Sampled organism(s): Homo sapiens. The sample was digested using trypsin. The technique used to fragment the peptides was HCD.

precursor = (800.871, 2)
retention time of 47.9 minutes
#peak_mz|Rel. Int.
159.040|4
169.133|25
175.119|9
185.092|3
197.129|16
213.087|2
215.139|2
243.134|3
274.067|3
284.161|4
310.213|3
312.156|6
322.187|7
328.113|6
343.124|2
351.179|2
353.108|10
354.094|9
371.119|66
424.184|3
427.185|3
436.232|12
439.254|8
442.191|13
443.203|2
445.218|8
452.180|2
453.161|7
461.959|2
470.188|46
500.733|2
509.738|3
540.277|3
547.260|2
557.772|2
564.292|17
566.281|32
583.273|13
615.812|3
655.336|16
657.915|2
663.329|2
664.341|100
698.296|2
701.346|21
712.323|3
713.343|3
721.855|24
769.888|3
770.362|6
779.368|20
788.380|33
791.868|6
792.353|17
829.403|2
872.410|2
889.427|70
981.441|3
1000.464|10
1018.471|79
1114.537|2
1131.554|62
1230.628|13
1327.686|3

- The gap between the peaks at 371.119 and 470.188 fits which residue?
  Gap 99.069: valine (V), residue mass 99.068.

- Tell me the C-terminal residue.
  R, that is, arginine.

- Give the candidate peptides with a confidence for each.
  (+43.01)-DDPVLETSHQNFR
Certainty: 99%

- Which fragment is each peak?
  y1: 175.119
y2: 322.187
y3: 436.232
y4: 564.292
y5: 701.346
y6: 788.380
y7: 889.427
y7^2: 445.218
y8: 1018.471
y8^2: 509.738
y9: 1131.554
y9^2: 566.281
y10: 1230.628
y10^2: 615.812
y11: 1327.686
y11^2: 664.341
y12^2: 721.855
b1: 159.040
b2: 274.067
b3: 371.119
b4: 470.188
b5: 583.273
y4-NH3: 547.260
y6-H2O: 770.362
y8-H2O: 1000.464
y8-H2O^2: 500.733
y9-NH3: 1114.537
y9-NH3^2: 557.772
y11-H2O^2: 655.336
y12-NH3^2: 713.343
b3-H2O: 353.108
b4-H2O: 452.180
a3: 343.124
a4: 442.191
precursor-H2O^2: 791.868
precursor-NH3^2: 792.353
internal PV-CO: 169.133
internal DP-CO: 185.092
internal PV: 197.129
internal DP: 213.087
internal LE-CO: 215.139
internal LE: 243.134
internal PVL: 310.213
internal DPV: 312.156
internal PVLE: 439.254